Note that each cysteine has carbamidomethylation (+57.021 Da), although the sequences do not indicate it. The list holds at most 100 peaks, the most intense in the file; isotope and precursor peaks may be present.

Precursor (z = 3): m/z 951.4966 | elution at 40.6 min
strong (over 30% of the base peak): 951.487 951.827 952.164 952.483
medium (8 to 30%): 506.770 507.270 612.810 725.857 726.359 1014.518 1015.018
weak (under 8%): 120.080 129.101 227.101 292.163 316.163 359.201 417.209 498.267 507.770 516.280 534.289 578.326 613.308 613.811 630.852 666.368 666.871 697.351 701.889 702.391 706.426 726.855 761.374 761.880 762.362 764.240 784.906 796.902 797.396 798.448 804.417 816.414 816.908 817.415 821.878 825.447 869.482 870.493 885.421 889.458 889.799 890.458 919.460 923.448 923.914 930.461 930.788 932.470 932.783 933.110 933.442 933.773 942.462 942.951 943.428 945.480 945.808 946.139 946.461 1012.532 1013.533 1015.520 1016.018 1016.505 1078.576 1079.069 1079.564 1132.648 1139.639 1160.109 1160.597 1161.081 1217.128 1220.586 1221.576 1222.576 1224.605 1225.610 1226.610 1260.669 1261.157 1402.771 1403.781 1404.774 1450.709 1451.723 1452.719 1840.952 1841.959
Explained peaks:
imm. F: 120.080
internal-PE: 227.101
internal-YK: 292.163
b3-H2O: 316.163
y3: 359.201
y9++: 506.770
y9++ iso1: 507.270
y9++ iso2: 507.770
b5-H2O: 516.280
b5: 534.289
internal-PPIQAA: 578.326
y11++: 612.810
y11++ iso1: 613.308
y11++ iso2: 613.811
b11++: 630.852
b12++: 666.368
b12++ iso1: 666.871
b6: 697.351
b13++: 701.889
b13++ iso1: 702.391
y13++: 725.857
y13++ iso1: 726.359
y13++ iso2: 726.855
y14++: 761.374
y14++ iso1: 761.880
y15++: 796.902
b7: 825.447
y24+++: 889.458
y24+++ iso1: 889.799
p-H2O+++: 945.480
p-H2O+++ iso1: 945.808
p-H2O+++ iso2: 946.139
y9: 1012.532
y9 iso1: 1013.533
y19++: 1014.518
y19++ iso1: 1015.018
y19++ iso2: 1015.520
y19++ iso3: 1016.018
y20++: 1078.576
y20++ iso1: 1079.069
y20++ iso2: 1079.564
b10: 1132.648
y21++: 1160.109
y11: 1224.605
y11 iso1: 1225.610
y11 iso2: 1226.610
b13: 1402.771
b13 iso1: 1403.781
b13 iso2: 1404.774
y13: 1450.709
y13 iso1: 1451.723
y13 iso2: 1452.719
b17: 1840.952
b17 iso1: 1841.959
Best match: VSFSLYKPPIQAAPEPDPGNWAKSPR
Confidence in the match: very strong, 99%
Modifications: none | Molecular formula: C132H198N34O37 | Calculated mass: 2851.4657 Da | Explained intensity: 34% | Bond coverage: 11 of 25 | Measured neutral mass: 2851.468 Da | Order taken from the database: V1-S2, F3-L5, P8-I10, P14-E15, P16-D17, P18-K23, S24-R26

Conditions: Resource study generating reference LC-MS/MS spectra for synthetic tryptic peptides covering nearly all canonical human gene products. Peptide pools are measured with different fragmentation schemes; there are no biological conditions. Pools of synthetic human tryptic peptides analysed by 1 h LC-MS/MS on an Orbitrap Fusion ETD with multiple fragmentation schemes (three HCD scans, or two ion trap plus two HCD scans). The sample: run type: standard. Fragmentation | HCD. Material: synthetic peptides.